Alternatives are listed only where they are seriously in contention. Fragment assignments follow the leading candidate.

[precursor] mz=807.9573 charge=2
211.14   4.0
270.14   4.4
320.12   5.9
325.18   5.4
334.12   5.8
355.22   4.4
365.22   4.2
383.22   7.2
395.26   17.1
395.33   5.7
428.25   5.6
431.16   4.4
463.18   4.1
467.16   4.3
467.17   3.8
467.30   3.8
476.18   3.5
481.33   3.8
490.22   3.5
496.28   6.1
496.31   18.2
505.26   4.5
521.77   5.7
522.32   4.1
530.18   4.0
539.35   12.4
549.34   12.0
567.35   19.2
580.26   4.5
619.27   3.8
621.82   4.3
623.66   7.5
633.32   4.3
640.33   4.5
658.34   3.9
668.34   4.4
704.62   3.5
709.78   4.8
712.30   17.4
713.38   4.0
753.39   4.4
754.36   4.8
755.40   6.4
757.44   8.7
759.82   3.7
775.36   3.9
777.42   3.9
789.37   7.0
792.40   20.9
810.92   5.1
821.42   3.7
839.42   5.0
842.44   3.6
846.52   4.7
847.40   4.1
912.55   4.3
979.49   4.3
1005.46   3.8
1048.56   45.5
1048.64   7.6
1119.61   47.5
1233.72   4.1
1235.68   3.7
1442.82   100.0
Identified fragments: y3 (365.22), y10 (1048.56), y11 (1119.61), y14 (1442.82), y15++ (757.44), b3 (270.14), b4 (383.22), b5 (496.31), b6 (567.35), b11 (1048.64), b6-H2O (549.34), b9-H2O (846.52), a6 (539.35), internal PI (211.14), internal APII (395.26)
Suggested sequence: TAPIIAPSILASDFAK (prob. 0.99)
Chemical formula: C75H123N17O22 | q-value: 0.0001 | From protein: Ribulose-phosphate 3-epimerase (rpe, A0A0H3C4H5) | Location: 2-17 | Precursor neutral mass: 1613.900 Da | Order taken from the database: P7-A11, S12-D13, F14-K16

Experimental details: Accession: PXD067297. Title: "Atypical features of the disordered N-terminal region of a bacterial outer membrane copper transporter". Sample: Caulobacter vibrioides NA1000. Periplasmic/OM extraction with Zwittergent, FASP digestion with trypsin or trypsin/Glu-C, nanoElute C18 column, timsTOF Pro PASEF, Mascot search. Recorded for this sample: strain: NA1000; medium: PYE. Protease used: trypsin. Instrument used: timsTOF Pro.